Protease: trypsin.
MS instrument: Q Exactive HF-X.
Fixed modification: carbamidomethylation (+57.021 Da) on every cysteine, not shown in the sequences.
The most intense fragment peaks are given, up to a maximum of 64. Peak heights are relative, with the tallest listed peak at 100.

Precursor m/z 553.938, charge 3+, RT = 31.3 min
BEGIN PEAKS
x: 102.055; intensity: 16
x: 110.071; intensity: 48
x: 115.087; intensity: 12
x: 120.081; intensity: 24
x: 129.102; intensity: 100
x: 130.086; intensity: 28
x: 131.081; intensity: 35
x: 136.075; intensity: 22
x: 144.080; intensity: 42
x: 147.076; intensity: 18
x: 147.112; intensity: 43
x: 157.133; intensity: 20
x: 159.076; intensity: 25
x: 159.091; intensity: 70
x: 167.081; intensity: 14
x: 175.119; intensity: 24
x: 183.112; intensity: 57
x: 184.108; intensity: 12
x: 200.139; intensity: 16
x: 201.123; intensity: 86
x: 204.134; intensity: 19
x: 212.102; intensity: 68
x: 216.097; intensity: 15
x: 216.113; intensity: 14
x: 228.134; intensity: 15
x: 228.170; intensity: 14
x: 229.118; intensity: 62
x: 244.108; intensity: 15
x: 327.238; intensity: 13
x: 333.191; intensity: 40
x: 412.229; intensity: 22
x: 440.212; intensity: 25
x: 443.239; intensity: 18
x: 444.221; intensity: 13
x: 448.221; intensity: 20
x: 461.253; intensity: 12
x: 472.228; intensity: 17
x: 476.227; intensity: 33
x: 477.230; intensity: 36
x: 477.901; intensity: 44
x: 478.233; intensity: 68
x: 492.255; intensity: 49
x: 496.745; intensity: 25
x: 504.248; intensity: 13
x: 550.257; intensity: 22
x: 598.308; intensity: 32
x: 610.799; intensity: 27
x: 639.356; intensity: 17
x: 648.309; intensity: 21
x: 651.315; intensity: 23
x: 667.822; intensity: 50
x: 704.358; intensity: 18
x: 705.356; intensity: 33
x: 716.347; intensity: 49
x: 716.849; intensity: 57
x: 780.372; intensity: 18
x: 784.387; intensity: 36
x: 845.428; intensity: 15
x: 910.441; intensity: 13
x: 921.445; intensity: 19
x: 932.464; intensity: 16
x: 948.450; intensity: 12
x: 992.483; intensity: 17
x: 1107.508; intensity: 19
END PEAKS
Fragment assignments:
- y1, 147.112
- y2, 333.191
- y3, 461.253
- y4, 598.308
- y5, 784.387
- y6, 921.445
- y7, 992.483
- y7(2+), 496.745
- y8, 1107.508
- y9(2+), 610.799
- y10(2+), 667.822
- y11(2+), 716.347
- y11(3+), 477.901
- b2, 229.118
- b4, 440.212
- y1-H2O, 129.102
- y1-NH3, 130.086
- y3-H2O, 443.239
- y3-NH3, 444.221
- a2, 201.123
- int. PNLDAH, 648.309
- immonium H, 110.071
- immonium W, 159.091
- y11(3+)+i, 478.233
- y11(2+)+i, 716.849
Best hit: LDPNLDAHWHQWK - 0.99
Theoretical neutral mass: 1658.7954 Da | Matched intensity: 53% | Cleavages seen: 11 of 12 | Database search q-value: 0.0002 | Neutral mass: 1658.792 Da | Stretches of unproven order: L1-D2